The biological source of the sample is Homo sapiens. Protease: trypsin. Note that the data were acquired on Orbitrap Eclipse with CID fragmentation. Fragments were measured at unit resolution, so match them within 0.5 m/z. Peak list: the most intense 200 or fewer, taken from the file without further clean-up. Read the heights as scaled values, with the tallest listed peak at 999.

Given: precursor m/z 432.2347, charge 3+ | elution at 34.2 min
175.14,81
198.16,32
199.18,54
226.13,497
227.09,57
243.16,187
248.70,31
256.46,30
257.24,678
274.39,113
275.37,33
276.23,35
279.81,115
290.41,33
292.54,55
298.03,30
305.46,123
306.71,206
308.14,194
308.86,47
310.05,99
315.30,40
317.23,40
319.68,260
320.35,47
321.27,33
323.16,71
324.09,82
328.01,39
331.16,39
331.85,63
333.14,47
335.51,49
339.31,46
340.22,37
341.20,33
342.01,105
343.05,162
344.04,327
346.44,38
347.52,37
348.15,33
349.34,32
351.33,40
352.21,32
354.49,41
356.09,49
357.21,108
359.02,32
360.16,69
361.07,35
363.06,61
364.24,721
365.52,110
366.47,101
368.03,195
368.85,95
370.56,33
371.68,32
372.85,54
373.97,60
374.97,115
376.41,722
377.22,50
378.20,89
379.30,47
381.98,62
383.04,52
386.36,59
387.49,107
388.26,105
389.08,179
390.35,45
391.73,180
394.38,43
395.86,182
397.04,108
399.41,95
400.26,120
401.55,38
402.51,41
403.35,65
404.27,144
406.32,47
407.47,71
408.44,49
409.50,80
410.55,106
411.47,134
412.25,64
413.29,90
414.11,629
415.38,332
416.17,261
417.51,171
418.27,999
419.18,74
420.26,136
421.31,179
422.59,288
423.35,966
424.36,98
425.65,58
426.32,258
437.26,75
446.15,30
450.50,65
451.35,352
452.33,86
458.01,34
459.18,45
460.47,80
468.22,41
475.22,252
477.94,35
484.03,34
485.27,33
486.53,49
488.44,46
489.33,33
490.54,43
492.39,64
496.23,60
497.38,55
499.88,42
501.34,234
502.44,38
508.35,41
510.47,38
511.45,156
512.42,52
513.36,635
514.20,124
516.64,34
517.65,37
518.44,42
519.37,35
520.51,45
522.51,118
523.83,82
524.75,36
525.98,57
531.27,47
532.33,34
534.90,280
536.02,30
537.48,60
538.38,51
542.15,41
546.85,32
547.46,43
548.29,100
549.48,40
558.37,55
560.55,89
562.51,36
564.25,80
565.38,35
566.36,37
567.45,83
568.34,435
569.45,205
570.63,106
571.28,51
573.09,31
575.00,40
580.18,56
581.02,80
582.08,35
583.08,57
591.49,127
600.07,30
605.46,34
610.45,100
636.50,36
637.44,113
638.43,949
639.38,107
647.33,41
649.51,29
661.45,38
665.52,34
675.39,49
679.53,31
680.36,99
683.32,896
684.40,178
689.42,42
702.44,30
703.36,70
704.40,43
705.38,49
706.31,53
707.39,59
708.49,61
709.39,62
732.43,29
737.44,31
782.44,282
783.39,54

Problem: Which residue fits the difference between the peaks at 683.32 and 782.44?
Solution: The gap amounts to 99.12; the matching residue is valine (V) at residue mass 99.07.

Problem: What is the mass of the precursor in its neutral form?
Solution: Computed: 1293.682 Da. Method: (m/z − 1.00728) × 3.

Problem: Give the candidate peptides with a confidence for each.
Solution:
  [+304.2071]-AHVDMYVR [almost certain, 99%]

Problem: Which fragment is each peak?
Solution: 175.14 -> y1, 257.24 -> b2^2 or y2-NH3, 306.71 -> b3^2, 364.24 -> b4^2, 376.41 -> b1, 377.22 -> b1+i, 391.73 -> y6^2, 420.26 -> y3-NH3, 437.26 -> y3, 511.45 -> b6^2, 513.36 -> b2, 514.20 -> b2+i, 568.34 -> y4, 569.45 -> y4+i, 683.32 -> y5, 684.40 -> y5+i, 782.44 -> y6, 783.39 -> y6+i